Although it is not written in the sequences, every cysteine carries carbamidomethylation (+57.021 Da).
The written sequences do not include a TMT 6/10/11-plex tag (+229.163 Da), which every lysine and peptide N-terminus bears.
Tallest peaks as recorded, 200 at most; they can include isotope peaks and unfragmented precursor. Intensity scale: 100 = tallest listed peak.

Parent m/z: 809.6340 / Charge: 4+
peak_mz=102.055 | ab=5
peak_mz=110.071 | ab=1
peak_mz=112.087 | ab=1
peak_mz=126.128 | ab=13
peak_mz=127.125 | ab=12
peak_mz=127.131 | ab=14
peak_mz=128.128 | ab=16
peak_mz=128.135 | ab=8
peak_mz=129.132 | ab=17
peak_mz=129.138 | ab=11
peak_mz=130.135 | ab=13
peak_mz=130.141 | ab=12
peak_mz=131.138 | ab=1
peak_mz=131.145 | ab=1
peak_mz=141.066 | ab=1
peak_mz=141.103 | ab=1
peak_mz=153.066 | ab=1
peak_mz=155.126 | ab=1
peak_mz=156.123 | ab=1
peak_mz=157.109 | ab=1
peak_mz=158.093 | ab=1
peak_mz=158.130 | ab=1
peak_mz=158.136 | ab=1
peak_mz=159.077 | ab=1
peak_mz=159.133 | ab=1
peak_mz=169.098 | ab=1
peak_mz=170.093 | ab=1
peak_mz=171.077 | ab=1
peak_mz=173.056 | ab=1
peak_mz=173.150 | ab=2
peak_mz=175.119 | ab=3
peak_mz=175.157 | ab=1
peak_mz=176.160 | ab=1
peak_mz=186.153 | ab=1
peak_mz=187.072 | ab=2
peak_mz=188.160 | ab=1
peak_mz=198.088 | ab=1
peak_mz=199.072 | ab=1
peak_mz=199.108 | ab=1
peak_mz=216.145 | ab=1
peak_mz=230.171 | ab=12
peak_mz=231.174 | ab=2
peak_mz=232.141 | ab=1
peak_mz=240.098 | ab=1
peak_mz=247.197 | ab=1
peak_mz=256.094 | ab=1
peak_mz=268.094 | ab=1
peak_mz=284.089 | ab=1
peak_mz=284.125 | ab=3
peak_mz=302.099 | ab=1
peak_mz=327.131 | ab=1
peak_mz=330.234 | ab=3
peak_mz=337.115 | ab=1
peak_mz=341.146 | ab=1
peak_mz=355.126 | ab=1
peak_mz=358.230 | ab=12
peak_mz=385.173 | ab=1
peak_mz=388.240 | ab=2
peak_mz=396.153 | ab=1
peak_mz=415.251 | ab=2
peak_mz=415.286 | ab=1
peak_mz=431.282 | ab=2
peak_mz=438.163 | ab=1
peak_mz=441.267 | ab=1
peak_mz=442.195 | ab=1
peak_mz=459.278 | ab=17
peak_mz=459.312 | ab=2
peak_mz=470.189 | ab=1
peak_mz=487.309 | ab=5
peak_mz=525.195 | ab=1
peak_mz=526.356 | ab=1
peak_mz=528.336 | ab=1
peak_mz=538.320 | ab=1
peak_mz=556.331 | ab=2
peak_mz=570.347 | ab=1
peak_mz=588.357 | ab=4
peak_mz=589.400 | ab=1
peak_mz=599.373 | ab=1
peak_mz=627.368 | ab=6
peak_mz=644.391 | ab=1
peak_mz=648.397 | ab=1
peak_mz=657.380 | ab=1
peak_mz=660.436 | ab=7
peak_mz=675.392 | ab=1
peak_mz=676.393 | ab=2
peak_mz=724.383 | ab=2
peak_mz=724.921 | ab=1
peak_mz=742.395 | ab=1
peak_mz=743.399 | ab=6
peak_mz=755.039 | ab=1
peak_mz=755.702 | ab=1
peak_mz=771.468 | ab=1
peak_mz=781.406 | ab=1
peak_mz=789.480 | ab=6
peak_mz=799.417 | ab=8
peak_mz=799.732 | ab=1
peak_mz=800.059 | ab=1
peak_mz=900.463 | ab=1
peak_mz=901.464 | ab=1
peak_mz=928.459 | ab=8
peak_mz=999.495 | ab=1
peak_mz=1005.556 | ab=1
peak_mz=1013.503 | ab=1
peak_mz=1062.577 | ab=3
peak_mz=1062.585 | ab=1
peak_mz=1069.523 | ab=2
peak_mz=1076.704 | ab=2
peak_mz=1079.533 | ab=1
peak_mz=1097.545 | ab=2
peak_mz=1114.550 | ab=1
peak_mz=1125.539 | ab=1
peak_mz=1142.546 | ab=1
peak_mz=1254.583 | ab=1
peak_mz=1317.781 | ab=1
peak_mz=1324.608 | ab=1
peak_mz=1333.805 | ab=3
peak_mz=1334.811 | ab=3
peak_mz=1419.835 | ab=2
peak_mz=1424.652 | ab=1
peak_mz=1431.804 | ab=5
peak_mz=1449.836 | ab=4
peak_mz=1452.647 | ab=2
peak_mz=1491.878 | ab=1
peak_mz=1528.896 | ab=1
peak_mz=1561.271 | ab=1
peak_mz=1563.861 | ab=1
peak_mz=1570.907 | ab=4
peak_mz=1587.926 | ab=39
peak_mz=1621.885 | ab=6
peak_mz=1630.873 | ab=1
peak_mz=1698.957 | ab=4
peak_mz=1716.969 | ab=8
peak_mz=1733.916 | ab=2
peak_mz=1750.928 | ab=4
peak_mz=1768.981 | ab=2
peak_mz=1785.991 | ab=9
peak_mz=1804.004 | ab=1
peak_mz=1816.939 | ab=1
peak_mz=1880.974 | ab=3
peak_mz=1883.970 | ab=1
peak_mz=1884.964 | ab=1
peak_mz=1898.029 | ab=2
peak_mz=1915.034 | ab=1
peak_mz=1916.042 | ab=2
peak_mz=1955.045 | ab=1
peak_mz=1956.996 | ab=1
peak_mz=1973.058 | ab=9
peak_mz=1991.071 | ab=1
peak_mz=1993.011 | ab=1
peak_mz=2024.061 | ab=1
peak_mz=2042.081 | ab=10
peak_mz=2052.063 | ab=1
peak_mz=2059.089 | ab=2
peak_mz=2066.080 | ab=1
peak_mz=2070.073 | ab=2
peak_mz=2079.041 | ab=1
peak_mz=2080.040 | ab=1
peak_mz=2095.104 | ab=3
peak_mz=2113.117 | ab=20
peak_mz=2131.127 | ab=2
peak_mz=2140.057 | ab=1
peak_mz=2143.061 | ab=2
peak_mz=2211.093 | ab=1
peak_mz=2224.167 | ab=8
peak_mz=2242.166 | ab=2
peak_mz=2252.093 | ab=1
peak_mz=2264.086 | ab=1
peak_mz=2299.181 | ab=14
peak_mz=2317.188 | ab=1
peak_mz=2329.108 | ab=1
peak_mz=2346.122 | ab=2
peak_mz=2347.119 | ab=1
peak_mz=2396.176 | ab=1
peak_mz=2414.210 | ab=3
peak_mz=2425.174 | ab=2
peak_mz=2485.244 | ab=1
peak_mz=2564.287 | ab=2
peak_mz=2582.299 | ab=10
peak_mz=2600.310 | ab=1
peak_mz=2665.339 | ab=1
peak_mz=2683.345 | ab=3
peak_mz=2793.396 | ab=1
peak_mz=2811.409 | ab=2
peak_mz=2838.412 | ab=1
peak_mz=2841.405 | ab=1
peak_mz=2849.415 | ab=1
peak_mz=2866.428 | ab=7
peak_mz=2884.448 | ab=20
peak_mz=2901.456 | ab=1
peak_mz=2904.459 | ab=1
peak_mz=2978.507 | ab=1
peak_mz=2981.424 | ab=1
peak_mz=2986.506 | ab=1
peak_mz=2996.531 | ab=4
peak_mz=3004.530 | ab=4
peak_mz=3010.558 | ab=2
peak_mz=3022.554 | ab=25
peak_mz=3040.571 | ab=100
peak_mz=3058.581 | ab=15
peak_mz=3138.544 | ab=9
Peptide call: QTPADGEAS(+79.97)GES(+79.97)EPAKGSEEAKGR - 99%
Chemical formula: C119[13C]12H216N33[15N]3O54P2 | Calculated monoisotopic mass: 3234.5051 Da | Backbone bonds with an ion: 19 of 23 | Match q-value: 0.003 | Organism: Homo sapiens
Fragment ions:
175.119,y1
232.141,y2
589.400,y3
660.436,y4
789.480,y5
1005.556,y7
1062.577,y8
1419.835,y9
1587.926,y11
1716.969,y12
1883.970,y13
358.230,b1
459.278,b2
556.331,b3
627.368,b4
742.395,b5
799.417,b6
928.459,b7
999.495,b8
157.109,y1-H2O
158.093,y1-NH3
771.468,y5-H2O
1570.907,y11-NH3
1698.957,y12-H2O
1785.991,y13-H3PO4
1915.034,y14-H3PO4
441.267,b2-H2O
538.320,b3-H2O
724.383,b5-H2O
781.406,b6-H2O
1125.539,b10-H3PO4
1254.583,b11-H3PO4
330.234,a1
431.282,a2
528.336,a3
599.373,a4
900.463,a7
284.089,int DGE-H2O
284.125,int PAD
302.099,int DGE
341.146,int PADG
385.173,int TPAD
470.189,int PADGE
526.356,int PAK
102.055,imm. E
112.087,imm. R-NH3
230.171,whole tag
126.128,reporter
127.125,reporter
127.131,reporter
128.128,reporter
128.135,reporter
129.132,reporter
129.138,reporter
130.135,reporter
130.141,reporter
131.138,reporter
131.145,reporter
231.174,whole tag M+1
1884.964,y13 M+1
1916.042,y14-H3PO4 M+1

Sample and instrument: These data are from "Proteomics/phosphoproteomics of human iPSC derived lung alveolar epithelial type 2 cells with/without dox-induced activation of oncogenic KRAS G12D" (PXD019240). Taxonomy: Homo sapiens. Recorded for this sample: strain: iPSC line with NKX2-1 GFP and SFTPC tdTomato reporters; material: iPSC-derived alveolar epithelial type 2 cells; genotype: doxycycline-inducible KRAS G12D in AAVS1; extract: phosphopeptide enrichment; tmt mix: doxycycline vs vehicle. Proteins were digested with trypsin. Run on Q Exactive HF-X. Processing: isotope clusters collapsed and converted to charge 1; other peaks left as measured.